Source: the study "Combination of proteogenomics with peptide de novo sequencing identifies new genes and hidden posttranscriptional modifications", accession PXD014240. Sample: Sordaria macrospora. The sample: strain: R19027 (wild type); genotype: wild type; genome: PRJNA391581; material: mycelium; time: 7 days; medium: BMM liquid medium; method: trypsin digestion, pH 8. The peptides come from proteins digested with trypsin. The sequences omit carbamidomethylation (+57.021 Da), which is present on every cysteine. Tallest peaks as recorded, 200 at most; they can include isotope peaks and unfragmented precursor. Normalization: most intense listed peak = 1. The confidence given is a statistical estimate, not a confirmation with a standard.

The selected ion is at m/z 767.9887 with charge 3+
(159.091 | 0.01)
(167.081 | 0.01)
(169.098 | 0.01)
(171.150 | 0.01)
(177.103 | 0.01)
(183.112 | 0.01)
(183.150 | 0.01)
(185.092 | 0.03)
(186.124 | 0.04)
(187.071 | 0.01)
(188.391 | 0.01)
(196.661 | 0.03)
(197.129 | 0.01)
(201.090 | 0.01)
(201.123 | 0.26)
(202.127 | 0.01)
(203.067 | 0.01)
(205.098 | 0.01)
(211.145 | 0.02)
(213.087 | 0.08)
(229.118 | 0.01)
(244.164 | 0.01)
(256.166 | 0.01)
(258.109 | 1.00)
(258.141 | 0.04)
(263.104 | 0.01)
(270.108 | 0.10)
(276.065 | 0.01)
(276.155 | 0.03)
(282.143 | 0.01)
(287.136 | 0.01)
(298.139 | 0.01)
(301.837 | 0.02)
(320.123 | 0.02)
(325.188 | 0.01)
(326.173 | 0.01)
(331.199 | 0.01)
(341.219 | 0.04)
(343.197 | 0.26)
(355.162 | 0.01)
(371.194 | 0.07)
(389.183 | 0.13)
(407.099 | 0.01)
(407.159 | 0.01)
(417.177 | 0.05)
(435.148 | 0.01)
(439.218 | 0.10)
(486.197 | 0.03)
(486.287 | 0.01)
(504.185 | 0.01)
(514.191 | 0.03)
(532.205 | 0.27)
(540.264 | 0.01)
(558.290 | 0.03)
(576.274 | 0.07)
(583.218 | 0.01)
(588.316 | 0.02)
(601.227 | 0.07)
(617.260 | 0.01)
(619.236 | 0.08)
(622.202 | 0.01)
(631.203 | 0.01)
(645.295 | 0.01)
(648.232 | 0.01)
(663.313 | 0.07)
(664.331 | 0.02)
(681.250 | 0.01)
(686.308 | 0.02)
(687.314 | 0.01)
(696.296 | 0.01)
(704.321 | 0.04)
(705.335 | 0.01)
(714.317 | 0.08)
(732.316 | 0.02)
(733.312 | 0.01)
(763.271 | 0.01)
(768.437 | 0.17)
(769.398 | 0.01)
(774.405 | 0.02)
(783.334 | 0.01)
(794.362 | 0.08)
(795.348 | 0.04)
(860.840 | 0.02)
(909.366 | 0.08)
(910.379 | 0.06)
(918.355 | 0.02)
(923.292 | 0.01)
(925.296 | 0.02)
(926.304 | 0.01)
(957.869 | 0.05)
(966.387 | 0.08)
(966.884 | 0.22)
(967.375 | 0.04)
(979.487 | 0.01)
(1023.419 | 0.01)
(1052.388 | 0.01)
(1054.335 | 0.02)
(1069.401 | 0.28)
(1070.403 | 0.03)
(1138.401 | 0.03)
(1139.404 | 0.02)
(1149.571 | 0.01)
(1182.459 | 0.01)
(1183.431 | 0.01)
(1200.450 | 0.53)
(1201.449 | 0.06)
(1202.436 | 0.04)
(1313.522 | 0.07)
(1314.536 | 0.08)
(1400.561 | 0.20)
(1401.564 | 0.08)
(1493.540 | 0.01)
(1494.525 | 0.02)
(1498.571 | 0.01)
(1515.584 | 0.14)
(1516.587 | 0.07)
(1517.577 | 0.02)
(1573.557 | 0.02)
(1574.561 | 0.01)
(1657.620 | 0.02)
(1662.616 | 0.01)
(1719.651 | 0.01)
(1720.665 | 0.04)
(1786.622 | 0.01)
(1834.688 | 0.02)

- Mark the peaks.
  276.16 -> y2; 439.22 -> y3; 576.27 -> y4; 663.31 -> y5; 794.36 -> y6; 909.37 -> y7; 1069.40 -> y8; 1200.45 -> y9; 1313.52 -> y10; 1400.56 -> y11; 1515.58 -> y12; 1719.65 -> y14; 1834.69 -> y15; 966.39 -> y16++; 258.11 -> b3; 371.19 -> b4; 258.14 -> y2-H2O; 645.30 -> y5-H2O; 1052.39 -> y8-NH3; 1182.46 -> y9-H2O; 1183.43 -> y9-NH3; 1498.57 -> y12-NH3; 957.87 -> y16-NH3++; 343.20 -> a4; 177.10 -> int GF-CO; 183.11 -> int SI-H2O; 183.15 -> int IP-CO; 185.09 -> int PD-CO; 187.07 -> int AD; 201.12 -> int SI; 203.07 -> int DS; 205.10 -> int GF; 211.15 -> int IP; 213.09 -> int PD; 229.12 -> int DI; 263.10 -> int FD; 270.11 -> int PDG; 276.07 -> int CD; 320.12 -> int DGF; 326.17 -> int DIP; 407.16 -> int GFDS; 417.18 -> int PDGF; 435.15 -> int DGFD; 532.21 -> int PDGFD; 619.24 -> int PDGFDS; 202.13 -> int SI M+1; 1070.40 -> y8 M+1; 1201.45 -> y9 M+1; 1314.54 -> y10 M+1; 1401.56 -> y11 M+1; 1516.59 -> y12 M+1

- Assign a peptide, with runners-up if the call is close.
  {"AADIPDGFDSIMCDMSHYEK": "secure"}

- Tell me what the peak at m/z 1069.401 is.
  The annotation at m/z 1069.401 is y8, which stands for the last 8 residues (CDMSHYEK), charge 1+.

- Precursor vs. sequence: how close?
  The calculated m/z comes out at 767.9869, for an error of +2.4 ppm.